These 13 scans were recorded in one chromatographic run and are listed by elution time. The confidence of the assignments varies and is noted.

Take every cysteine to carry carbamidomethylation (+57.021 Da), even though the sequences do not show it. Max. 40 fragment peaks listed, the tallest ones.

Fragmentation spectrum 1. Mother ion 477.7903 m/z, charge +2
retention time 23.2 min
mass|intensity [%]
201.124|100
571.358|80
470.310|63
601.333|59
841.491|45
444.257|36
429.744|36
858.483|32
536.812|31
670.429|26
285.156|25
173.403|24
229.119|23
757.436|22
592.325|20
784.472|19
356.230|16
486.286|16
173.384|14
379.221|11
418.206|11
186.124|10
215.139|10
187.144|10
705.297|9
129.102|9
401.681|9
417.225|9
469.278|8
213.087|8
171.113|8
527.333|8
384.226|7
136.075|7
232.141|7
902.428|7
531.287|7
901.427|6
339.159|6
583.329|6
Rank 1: LGNVTPVVR, firm, 99%
Monoisotopic mass: 953.5658 Da
Annotation: 571.36: y5, 470.31: y4, 841.49: y8, 670.43: y6, 285.16: b3, 784.47: y7, 356.23: y3-NH3, 469.28: prec-NH3 2+, 171.11: b2, 384.23: b4

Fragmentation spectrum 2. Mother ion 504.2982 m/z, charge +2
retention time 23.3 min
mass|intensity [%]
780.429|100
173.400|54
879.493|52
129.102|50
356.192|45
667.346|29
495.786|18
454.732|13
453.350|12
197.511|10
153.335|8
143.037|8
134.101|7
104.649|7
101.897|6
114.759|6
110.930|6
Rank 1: KVLEYSLR, good, 90%
Monoisotopic mass: 1006.5811 Da
Annotation: 780.43: y6, 879.49: y7, 667.35: y5, 495.79: prec-NH3 2+

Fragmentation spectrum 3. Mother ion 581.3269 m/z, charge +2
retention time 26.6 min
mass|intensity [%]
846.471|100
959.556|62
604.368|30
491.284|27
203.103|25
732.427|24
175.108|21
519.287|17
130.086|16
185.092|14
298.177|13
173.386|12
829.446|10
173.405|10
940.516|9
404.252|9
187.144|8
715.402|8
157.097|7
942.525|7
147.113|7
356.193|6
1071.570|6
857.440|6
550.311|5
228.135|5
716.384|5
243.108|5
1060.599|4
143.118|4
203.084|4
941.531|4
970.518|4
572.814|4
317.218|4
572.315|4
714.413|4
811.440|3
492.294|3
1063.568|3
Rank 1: TTIGSLLATER, good, 90%
Monoisotopic mass: 1160.6401 Da
Annotation: 846.47: y8, 959.56: y9, 203.10: b2, 175.11: a2, 185.09: b2-H2O, 298.18: b3-H2O, 829.45: y8-NH3, 942.53: y9-NH3, 1060.60: y10, 941.53: y9-H2O, 572.81: prec-NH3 2+, 572.32: prec-H2O 2+

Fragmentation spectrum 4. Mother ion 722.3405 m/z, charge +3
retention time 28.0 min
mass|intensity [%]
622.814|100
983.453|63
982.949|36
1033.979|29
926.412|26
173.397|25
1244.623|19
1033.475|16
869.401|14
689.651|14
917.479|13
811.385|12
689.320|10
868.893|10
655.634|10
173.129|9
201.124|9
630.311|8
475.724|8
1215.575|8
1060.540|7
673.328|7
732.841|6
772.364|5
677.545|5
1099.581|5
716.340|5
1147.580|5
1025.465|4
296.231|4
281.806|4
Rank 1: VTLDDSAGYRHPEWEAYR, good, 90%
Monoisotopic mass: 2163.9974 Da
Annotation: 983.45: y16 2+ 13C, 982.95: y16 2+, 1033.98: y17 2+ 13C, 926.41: y15 2+, 1033.48: y17 2+, 869.40: y14 2+ 13C, 689.65: y17 3+ 13C, 811.39: y13 2+, 689.32: y17 3+, 868.89: y14 2+, 655.63: y16 3+, 173.13: a2, 201.12: b2, 475.72: y7 2+, 1215.58: b11, 716.34: prec-H2O 3+

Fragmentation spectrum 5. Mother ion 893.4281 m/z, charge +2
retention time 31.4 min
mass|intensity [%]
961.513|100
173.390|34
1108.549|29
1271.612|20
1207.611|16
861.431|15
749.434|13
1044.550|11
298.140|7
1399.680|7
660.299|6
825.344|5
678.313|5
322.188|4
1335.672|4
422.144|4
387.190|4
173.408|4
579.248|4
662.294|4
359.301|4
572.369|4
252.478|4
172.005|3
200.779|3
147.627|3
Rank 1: VSEAQYM(ox)PDGSAIVFR, good, 90%
Monoisotopic mass: 1784.8403 Da
Annotation: 961.51: y9, 1108.55: y10, 1271.61: y11, 1207.61: y11-CH4SO, 861.43: prec-CH4SO 2+, 749.43: y7, 1044.55: y10-CH4SO, 298.14: b3-H2O, 1399.68: y12, 660.30: b6-H2O, 825.34: b7, 678.31: b6, 322.19: y2, 1335.67: y12-CH4SO, 387.19: b4

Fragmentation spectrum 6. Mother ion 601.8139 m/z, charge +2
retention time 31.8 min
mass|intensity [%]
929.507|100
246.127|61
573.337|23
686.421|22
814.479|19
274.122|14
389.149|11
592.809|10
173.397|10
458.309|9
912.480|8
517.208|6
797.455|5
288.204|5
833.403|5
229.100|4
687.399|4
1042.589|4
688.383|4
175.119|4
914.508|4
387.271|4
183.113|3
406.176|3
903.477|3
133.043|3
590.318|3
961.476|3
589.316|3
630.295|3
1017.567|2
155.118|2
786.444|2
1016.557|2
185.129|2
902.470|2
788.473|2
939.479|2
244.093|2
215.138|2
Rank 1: CIDQLDAVIR, firm, 99%
Monoisotopic mass: 1201.6125 Da
Annotation: 929.51: y8, 246.13: a2, 573.34: y5, 686.42: y6, 814.48: y7, 274.12: b2, 389.15: b3, 592.81: prec-H2O 2+, 458.31: y4, 912.48: y8-NH3, 517.21: b4, 797.46: y7-NH3, 288.20: y2, 1042.59: y9, 175.12: y1, 387.27: y3, 133.04: a1, 630.30: b5, 244.09: int. DQ

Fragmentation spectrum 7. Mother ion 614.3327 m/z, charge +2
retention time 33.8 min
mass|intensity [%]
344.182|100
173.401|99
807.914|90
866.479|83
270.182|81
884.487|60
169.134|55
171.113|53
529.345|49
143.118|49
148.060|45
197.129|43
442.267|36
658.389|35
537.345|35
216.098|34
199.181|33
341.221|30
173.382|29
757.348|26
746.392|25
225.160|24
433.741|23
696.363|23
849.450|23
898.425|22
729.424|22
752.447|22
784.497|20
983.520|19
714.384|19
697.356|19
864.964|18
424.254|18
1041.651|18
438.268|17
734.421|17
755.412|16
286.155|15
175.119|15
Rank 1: GLVATLNTNPVE, firm, 99%
Monoisotopic mass: 1226.6507 Da
Annotation: 344.18: y3, 866.48: b9-H2O, 270.18: b3, 884.49: b9, 169.13: int. PV-CO, 171.11: b2, 143.12: a2, 148.06: y1, 197.13: int. PV, 442.27: b5, 537.35: b6-H2O, 216.10: int. NT, 341.22: b4, 424.25: b5-H2O
Probable co-eluting peptide: LLADRGELDEAEGILAR/3 at m/z 614.33, with 175.12: y1, 529.35: y5, 658.39: y6, 729.42: y7, 983.52: b9

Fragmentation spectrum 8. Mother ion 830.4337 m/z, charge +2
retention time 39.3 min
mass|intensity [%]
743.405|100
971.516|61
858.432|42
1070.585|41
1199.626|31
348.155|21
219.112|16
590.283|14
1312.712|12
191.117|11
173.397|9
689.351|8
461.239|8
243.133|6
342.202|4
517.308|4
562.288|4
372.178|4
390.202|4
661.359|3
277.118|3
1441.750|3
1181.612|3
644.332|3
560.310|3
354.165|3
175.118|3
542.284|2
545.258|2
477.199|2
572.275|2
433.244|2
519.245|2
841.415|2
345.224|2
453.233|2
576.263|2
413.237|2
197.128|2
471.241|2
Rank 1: AFELEVLDPETAAVR, firm, 99%
Monoisotopic mass: 1658.8516 Da
Annotation: 743.41: y7, 971.52: y9, 858.43: y8, 1070.59: y10, 1199.63: y11, 348.16: b3, 219.11: b2, 590.28: b5, 1312.71: y12, 191.12: a2, 689.35: b6, 461.24: b4, 243.13: int. EL, 342.20: int. LEV, 517.31: y5, 562.29: a5, 372.18: int. ELE, 390.20: int. FEL, 661.36: a6, 277.12: int. FE, 1441.75: y13, 1181.61: y11-H2O, 354.17: int. ELE-H2O, 175.12: y1, 572.28: b5-H2O, 433.24: a4, 519.25: int. FELE, 345.22: y3

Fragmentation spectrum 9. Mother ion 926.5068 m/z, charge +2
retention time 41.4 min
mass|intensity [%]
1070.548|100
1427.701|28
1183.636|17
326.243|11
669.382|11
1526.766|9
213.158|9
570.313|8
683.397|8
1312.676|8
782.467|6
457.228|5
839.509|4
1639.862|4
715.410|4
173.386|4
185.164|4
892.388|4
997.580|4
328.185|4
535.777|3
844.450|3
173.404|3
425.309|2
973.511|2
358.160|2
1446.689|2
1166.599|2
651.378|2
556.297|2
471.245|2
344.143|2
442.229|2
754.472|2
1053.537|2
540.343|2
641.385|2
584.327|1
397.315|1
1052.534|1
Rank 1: LVLVDELPEEGQELLR, firm, 99%
Monoisotopic mass: 1850.9989 Da
Annotation: 1070.55: y9, 1427.70: y12, 1183.64: y10, 326.24: b3, 669.38: b6, 1526.77: y13, 213.16: b2, 1312.68: y11, 782.47: b7, 457.23: int. LVDE, 1639.86: y14, 715.41: y6, 185.16: a2, 328.19: int. LVD, 535.78: y9 2+, 844.45: y7, 425.31: b4, 973.51: y8, 358.16: int. DEL, 1166.60: y10-NH3, 651.38: b6-H2O, 344.14: int. VDE, 754.47: a7, 1053.54: y9-NH3, 540.34: b5, 641.39: a6, 397.32: a4, 1052.53: y9-H2O

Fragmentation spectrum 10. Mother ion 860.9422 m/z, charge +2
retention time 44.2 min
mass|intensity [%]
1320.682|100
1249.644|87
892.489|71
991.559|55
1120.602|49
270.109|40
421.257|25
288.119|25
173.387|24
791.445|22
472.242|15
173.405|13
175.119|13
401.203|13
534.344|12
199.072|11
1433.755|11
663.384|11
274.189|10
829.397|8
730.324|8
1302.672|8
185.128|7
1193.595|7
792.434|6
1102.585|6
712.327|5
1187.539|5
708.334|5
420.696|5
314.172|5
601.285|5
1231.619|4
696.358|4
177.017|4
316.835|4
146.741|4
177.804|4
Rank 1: DTALAEEVTQELFVR, firm, 99%
Monoisotopic mass: 1719.8679 Da
Annotation: 1320.68: y11, 1249.64: y10, 892.49: y7, 991.56: y8, 1120.60: y9, 270.11: b3-H2O, 421.26: y3, 288.12: b3, 791.45: y6, 472.24: b5, 175.12: y1, 401.20: b4, 534.34: y4, 199.07: b2-H2O, 1433.76: y12, 663.38: y5, 274.19: y2, 829.40: b8, 730.32: b7, 1302.67: y11-H2O, 185.13: int. AL, 1102.59: y9-H2O, 1187.54: b11, 314.17: int. LAE, 601.29: b6

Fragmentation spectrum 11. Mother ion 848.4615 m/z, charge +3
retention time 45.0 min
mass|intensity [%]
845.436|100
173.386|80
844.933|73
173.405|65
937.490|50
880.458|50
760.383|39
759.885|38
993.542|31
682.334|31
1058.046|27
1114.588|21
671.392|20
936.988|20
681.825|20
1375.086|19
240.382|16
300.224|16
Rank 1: TTLLEILAGLRPPTSGSVDSGTTTR, good, 90%
Monoisotopic mass: 2542.3602 Da
Annotation: 845.44: y17 2+ 13C, 844.93: y17 2+, 880.46: y18 2+, 760.38: y15 2+ 13C, 759.89: y15 2+, 993.54: y20 2+, 1058.05: y21 2+, 1114.59: y22 2+, 671.39: b6, 936.99: y19 2+, 681.83: y14 2+

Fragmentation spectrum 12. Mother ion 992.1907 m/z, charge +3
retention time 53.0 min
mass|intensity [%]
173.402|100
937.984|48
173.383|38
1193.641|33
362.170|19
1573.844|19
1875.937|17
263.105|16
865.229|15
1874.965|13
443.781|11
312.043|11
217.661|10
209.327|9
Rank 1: DFVLNPLSTLPGFPTLTAAIATYEHASK, tentative, 60%
Annotation: 937.98: y18 2+, 1193.64: y23 2+, 362.17: b3, 1573.84: y15, 263.11: b2, 1874.97: y18

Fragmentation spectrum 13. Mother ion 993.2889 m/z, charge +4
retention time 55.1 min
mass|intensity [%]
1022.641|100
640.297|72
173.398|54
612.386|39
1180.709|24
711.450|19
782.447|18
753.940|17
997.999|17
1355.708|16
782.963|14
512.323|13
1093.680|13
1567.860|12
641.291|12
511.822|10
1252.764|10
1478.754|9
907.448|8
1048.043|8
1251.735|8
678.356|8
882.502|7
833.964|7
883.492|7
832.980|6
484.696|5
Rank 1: GDPADALPAVQQMLATTSNLVLVTGPGTASAPTIVPILNR, good, 90%
Monoisotopic mass: 3969.1245 Da
Annotation: 1022.64: y9, 640.30: b7, 612.39: y5, 1180.71: y11, 711.45: y6, 782.45: y16 2+, 753.94: y15 2+, 1093.68: y10, 511.82: y9 2+, 1478.75: b15, 907.45: b10, 1251.74: y12, 882.50: y18 2+, 832.98: y17 2+

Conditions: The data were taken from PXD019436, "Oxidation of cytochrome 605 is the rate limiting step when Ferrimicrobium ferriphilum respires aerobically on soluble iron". Sample from Ferrimicrobium acidiphilum DSM 19497. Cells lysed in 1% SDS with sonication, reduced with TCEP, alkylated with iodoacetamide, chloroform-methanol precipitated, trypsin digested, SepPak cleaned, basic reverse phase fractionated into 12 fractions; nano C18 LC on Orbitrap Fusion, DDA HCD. The sample: run type: fraction series; strain: DSM 19497; material: cells; fraction: basic reverse phase fraction 08. Digested with trypsin. Measured on Orbitrap Fusion (HCD).